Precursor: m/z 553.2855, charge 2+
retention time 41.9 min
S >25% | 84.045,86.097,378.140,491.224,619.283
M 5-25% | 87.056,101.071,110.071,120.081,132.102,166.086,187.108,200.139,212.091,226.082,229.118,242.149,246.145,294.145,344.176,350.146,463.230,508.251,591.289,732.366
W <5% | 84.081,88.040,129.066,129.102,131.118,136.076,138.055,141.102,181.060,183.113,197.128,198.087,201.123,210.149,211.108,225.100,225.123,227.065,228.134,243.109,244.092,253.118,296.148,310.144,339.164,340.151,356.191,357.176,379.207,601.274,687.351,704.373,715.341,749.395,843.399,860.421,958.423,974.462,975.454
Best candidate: (pyro)-QEHLQLQNL
Confidence in the match: secure, 99%
Modified residues: cyclisation to pyroglutamate on the N-terminus
Chemical formula: C48H76N14O16
Monoisotopic mass: 1104.5564 Da
Mass error: +0.1 ppm
Backbone bonds with an ion: 6 of 8
Protein: Clathrin heavy chain 1 (CLTC, Q00610)
Taxon: Homo sapiens
Residues the ladder does not order: Q1-H3
Peaks accounted for:
- y1, 132.102
- y2, 246.145
- b3, 378.140
- b4, 491.224
- b5, 619.283
- b5^2+, 310.144
- b6, 732.366
- b7, 860.421
- b8, 974.462
- y2-H2O, 228.134
- y2-NH3, 229.118
- y3-H2O, 356.191
- y3-NH3, 357.176
- b5-H2O, 601.274
- b6-NH3, 715.341
- b7-NH3, 843.399
- a1, 84.045
- a3, 350.146
- a4, 463.230
- a5, 591.289
- a6, 704.373
- internal LQ, 242.149
- internal QN, 243.109
- internal HLQ, 379.207
- internal EHLQ, 508.251
- L/I immonium, 86.097
- N immonium, 87.056
- Q immonium, 101.071
- H immonium, 110.071

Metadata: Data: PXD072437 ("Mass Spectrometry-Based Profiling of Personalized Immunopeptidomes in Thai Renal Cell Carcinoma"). Sample from Homo sapiens. Note that the peptides were measured with no protease digestion. Instrument = Q Exactive HF.